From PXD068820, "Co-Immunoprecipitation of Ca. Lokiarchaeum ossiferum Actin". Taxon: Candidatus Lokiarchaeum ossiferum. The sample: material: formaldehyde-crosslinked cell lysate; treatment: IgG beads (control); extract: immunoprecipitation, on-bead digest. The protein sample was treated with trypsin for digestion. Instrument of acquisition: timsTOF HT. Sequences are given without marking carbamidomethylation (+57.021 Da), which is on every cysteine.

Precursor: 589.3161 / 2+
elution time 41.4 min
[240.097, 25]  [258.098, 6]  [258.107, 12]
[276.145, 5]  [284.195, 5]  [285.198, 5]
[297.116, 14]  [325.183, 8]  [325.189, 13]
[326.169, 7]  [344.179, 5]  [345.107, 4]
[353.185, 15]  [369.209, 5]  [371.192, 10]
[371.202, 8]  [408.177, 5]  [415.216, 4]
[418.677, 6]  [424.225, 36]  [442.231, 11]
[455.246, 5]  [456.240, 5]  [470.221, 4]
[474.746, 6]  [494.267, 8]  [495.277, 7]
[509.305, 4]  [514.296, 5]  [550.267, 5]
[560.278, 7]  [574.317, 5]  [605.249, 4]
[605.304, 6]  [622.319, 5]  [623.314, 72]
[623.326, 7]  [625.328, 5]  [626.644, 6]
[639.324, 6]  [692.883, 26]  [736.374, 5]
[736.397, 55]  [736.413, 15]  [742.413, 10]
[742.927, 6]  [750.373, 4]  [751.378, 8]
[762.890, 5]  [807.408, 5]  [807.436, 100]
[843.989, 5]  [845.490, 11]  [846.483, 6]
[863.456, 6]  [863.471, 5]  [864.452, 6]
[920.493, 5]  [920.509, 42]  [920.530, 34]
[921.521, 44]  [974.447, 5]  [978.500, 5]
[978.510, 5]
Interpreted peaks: [(494.27, "y_4"), (623.31, "y_5 +E"), (736.40, "y_6 +I"), (807.44, "y_7 +A"), (920.53, "y_8 +I"), (258.11, "b_2 +EQ"), (371.19, "b_3 +I"), (442.23, "b_4 +A"), (605.30, "y_5-18"), (240.10, "b_2-18"), (353.19, "b_3-18"), (424.23, "b_4-18"), (326.17, "IET-18 internal"), (344.18, "IET internal"), (415.22, "AIET internal")]
Proposed peptide: EQIAIETFAR
Certainty: 99%
PTMs: none | Formula: C52H84N14O17 | Calculated mass: 1176.6139 Da | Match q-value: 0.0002 | Organism: Candidatus Lokiarchaeum | Order taken from the database: E1-Q2, T7-R10